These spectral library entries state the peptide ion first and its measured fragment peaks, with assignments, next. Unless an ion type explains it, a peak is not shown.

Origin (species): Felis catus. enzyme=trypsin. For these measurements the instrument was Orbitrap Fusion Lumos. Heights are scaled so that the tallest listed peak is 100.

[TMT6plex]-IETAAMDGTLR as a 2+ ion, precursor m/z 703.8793
175.118: 42 "y1"
230.170: 100 "tag ion"
315.259: 11 "a1"
343.254: 18 "b1"
446.271: 54 "y4"
472.295: 17 "b2"
644.379: 19 "b4"
715.416: 22 "b5"
834.413: 14 "y8"
846.456: 15 "b6"
935.458: 18 "y9"
961.485: 59 "b7"
1064.498: 16 "y10"
Estimated confidence: 0.99

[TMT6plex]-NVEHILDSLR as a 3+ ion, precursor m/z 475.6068
110.071: 77 "Imm-H"
175.118: 20 "y1"
230.169: 60 "tag ion"
344.212: 18 "b1"
355.194: 52 "b4++"
375.234: 31 "y3"
415.286: 9 "a2"
443.280: 23 "b2"
490.261: 19 "y4"
544.328: 31 "a3"
572.322: 100 "b3"
603.344: 65 "y5"
681.386: 8 "a4"
709.380: 30 "b4"
716.427: 33 "y6"
Estimated confidence: 0.99

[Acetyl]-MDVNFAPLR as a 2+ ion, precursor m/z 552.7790
104.052: 11 "Imm-M"
120.080: 5 "Imm-F"
146.063: 25 "a1"
169.097: 4 "AP internal"
174.058: 41 "b1"
175.118: 19 "y1"
183.149: 4 "PL-CO internal"
187.107: 35 "DV-CO internal"
211.143: 6 "PL internal"
214.118: 5 "VN internal"
215.102: 7 "DV internal"
234.123: 5 "NF-CO internal"
262.118: 7 "NF internal"
271.176: 3 "y2-NH3"
289.084: 35 "b2"
329.145: 7 "DVN internal"
333.155: 5 "NFA internal"
360.158: 10 "a3"
368.228: 30 "y3-NH3"
385.255: 37 "y3"
388.153: 10 "b3"
439.265: 6 "y4-NH3"
456.292: 44 "y4"
603.359: 47 "y5"
649.264: 4 "b5"
700.375: 19 "y6-NH3"
717.402: 100 "y6"
799.443: 5 "y7-NH3"
816.470: 14 "y7"
914.469: 8 "y8-NH3"
931.495: 25 "y8"
Estimated confidence: 0.99

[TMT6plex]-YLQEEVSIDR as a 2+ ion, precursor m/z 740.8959
101.070: 11 "Imm-Q"
136.074: 20 "Imm-Y"
175.118: 75 "y1"
230.168: 100 "tag ion"
393.231: 31 "b1"
634.370: 26 "b3"
732.383: 23 "p-NH3++"
763.416: 26 "b4"
892.455: 29 "b5"
991.518: 27 "b6"
1060.533: 19 "b7-H2O"
1078.557: 26 "b7"
1088.546: 34 "y9"
1306.647: 18 "b9"
Estimated confidence: 0.99

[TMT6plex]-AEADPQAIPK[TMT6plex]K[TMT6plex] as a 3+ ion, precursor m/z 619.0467
230.169: 51 "tag ion"
273.212: 9 "a1"
376.275: 29 "y1"
415.796: 35 "y3++"
430.249: 10 "b2"
472.338: 11 "y4++"
616.312: 100 "b4"
830.584: 60 "y3"
912.457: 18 "b7"
Estimated confidence: 0.99